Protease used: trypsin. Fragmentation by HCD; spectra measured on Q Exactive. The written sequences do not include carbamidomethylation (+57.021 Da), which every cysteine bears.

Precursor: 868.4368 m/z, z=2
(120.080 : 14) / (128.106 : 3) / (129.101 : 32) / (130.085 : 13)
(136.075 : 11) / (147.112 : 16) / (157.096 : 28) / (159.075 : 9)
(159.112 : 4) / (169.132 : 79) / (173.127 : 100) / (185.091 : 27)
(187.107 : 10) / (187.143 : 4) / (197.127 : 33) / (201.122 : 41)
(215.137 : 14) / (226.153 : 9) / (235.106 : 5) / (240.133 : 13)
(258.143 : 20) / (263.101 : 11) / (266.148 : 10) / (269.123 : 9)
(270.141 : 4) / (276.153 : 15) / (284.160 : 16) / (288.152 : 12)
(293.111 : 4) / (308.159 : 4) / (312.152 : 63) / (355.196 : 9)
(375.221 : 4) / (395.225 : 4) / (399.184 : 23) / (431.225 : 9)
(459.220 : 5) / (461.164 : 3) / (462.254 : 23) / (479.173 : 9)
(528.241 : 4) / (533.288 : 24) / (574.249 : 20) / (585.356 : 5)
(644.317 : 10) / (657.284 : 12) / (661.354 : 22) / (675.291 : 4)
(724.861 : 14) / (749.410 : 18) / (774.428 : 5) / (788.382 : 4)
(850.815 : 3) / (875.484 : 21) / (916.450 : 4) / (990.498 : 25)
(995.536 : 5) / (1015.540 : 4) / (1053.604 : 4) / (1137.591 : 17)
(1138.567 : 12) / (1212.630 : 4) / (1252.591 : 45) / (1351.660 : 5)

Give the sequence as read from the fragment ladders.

Precursor record: m/z 868.4368 | charge 2+ | neutral mass 1734.859 Da.

y series, C-terminal end first, starting from the mass of water plus a proton (19.018):
y1 147.112: +128.094 = K
y2 276.153: +129.041 = E
y3 375.221: +99.068 = V
y4 462.254: +87.033 = S
y5 533.288: +71.034 = A
y6 661.354: +128.066 = Q
y7 774.428: +113.074 = L/I
y8 875.484: +101.056 = T
y9 990.498: +115.014 = D
y11 1252.591: +262.093 = tentatively D + F, or M + M, order unknown
y12 1351.660: +99.069 = V
End of the y ladder to MH+: 384.21 = residues not identified by this step

b ions: N-terminus first, starting mass one proton (1.007):
b2 201.122: +200.115 = tentatively L/I + S, or T + V, order unknown
b3 288.152: +87.030 = S

From b 288.152, y 1351.660 and the neutral mass: 97.06 = P

What the steps support is [gap 200.115]SPV[gap 262.093]DTLQASVEK; they leave the rest open. Leu and Ile weigh the same, so both are written L.

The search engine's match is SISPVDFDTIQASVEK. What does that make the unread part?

200.115: SI, 200.116 by calculation
262.093: DF, 262.095 by calculation
The whole peptide comes to 1734.868 Da, against 1734.859 measured.

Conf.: high, 99%
Identified fragments: {"Imm-F": 120.080, "y1-H2O": 129.101, "y1-NH3": 130.085, "y1": 147.112, "int. SP-CO": 157.096, "int. AS": 159.075, "int. SV-CO": 159.112, "int. PV-CO": 169.132, "a2": 173.127, "int. SP": 185.091, "int. SV": 187.107, "int. TI-CO": 187.143, "int. PV": 197.127, "b2": 201.122, "int. TI": 215.137, "int. DF-CO": 235.106, "y2-H2O": 258.143, "int. DF": 263.101, "int. SPV-H2O": 266.148, "b3-H2O": 270.141, "y2": 276.153, "int. SPV": 284.160, "b3": 288.152, "int. PVD": 312.152, "y3": 375.221, "int. SPVD": 399.184, "int. PVDF": 459.220, "y4": 462.254, "int. DFDT": 479.173, "y5": 533.288, "int. PVDFD": 574.249, "y6-NH3": 644.317, "y6": 661.354, "int. PVDFDT": 675.291, "y13^2": 724.861, "y7": 774.428, "y8": 875.484, "y9": 990.498, "y11": 1252.591, "y12": 1351.660}